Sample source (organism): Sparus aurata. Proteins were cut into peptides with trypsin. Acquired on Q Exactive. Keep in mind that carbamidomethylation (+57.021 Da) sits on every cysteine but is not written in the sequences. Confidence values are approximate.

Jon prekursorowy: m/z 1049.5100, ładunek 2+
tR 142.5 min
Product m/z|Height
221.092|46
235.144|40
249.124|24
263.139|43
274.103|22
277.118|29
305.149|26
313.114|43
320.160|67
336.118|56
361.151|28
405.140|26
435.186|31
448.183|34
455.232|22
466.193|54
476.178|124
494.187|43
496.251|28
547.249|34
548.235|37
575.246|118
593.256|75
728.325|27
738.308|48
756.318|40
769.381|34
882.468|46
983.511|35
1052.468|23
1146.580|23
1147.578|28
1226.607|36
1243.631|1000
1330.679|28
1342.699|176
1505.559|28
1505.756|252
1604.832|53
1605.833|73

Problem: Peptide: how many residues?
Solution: Its length is 19 residues.

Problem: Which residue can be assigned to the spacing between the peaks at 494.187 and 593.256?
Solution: A difference of 99.069 is observed; it matches valine (V), residue mass 99.068.

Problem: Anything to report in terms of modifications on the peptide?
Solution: The answer is no.

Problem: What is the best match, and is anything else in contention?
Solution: SADGYVYVPYTLSSVFSSR - high

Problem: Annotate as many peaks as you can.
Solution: 221.092 -> internal GY; 235.144 -> internal YV-CO; 263.139 -> internal YV; 274.103 -> b3; 313.114 -> b4-H2O; 320.160 -> internal GYV; 336.118 -> internal DGY; 435.186 -> internal DGYV; 466.193 -> a5; 476.178 -> b5-H2O; 494.187 -> b5; 496.251 -> y4; 575.246 -> b6-H2O; 593.256 -> b6; 728.325 -> a7; 738.308 -> b7-H2O; 756.318 -> b7; 769.381 -> y7; 882.468 -> y8; 983.511 -> y9; 1146.580 -> y10; 1147.578 -> y10 isotope; 1226.607 -> y11-NH3; 1243.631 -> y11; 1342.699 -> y12; 1505.756 -> y13; 1604.832 -> y14; 1605.833 -> y14 isotope

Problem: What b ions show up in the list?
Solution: b3, b5, b6 and b7.